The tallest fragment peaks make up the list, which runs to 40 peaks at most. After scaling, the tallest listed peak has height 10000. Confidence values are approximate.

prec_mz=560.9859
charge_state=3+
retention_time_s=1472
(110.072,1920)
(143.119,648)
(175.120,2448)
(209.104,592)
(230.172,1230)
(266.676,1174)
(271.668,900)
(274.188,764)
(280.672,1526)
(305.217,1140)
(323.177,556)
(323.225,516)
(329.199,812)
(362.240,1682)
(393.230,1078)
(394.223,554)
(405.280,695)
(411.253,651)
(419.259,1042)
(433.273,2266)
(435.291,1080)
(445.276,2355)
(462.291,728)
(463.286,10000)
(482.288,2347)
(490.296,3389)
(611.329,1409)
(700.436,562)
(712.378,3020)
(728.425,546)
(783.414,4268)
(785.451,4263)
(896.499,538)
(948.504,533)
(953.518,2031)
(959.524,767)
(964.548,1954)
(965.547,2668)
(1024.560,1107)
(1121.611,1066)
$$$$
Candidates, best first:
1. (tmtpro)-GTPPAGLATEAHVR | 99%
Mods: a TMTpro tag on the N-terminus | Molecular formula: C67[13C]7H122N20[15N]2O22 | Theoretical neutral mass: 1679.9280 Da | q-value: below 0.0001 | Source protein: Endonuclease domain-containing 1 protein (Endod1, Q8C522) | Location: 41-54 | Protein's organism: Mus musculus | Precursor neutral mass: 1679.936 Da | Stretches of unproven order: A11-H12
Annotated peaks: [(175.120, "y1"), (274.188, "y2"), (482.288, "y4"), (611.329, "y5"), (712.378, "y6"), (783.414, "y7"), (896.499, "y8"), (953.518, "y9"), (1024.560, "y10"), (1121.611, "y11"), (362.240, "b1"), (463.286, "b2"), (728.425, "b5"), (785.451, "b6"), (394.223, "y3-NH3"), (445.276, "b2-H2O"), (435.291, "a2"), (700.436, "a5"), (209.104, "int AH"), (110.072, "imm H"), (305.217, "cleaved tag")]

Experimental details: The biological material was derived from Mus musculus. Conditions of this sample: material: medial prefrontal cortex. Cleavage enzyme: trypsin. Acquisition instrument: Orbitrap Fusion Lumos.